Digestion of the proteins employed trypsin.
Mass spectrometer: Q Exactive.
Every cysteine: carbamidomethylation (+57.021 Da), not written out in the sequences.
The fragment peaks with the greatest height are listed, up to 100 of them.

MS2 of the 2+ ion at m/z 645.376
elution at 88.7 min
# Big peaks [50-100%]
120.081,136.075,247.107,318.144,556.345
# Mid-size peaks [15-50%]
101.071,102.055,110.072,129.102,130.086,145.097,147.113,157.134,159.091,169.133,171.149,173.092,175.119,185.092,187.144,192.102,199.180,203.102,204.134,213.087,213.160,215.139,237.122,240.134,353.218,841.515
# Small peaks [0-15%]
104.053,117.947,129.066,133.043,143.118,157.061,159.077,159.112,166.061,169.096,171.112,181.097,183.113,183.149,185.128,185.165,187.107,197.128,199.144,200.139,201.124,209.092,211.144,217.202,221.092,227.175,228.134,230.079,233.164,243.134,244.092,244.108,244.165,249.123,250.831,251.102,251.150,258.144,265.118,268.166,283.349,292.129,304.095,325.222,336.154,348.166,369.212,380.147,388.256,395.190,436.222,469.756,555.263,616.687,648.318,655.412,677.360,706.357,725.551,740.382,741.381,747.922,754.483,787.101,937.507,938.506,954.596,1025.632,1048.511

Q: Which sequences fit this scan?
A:
1. YTAISVVPAALGK, 99%

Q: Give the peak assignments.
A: y1-H2O = 129.102 | y1-NH3 = 130.086 | immonium Y = 136.075 | y1 = 147.113 | y2-NH3 = 187.107 | y2 = 204.134 | a2 = 237.122 | internal PAA = 240.134 | b2-H2O = 247.107 | b2 = 265.118 | internal VPA = 268.166 | b3-H2O = 318.144 | b3 = 336.154 | internal PAAL = 353.218 | y4 = 388.256 | y6 = 556.345 | y7 = 655.412 | y8 = 754.483 | y9 = 841.515 | y10 = 954.596 | y11 = 1025.632

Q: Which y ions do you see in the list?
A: y1, y2, y4, y6, y7, y8, y9, y10 and y11.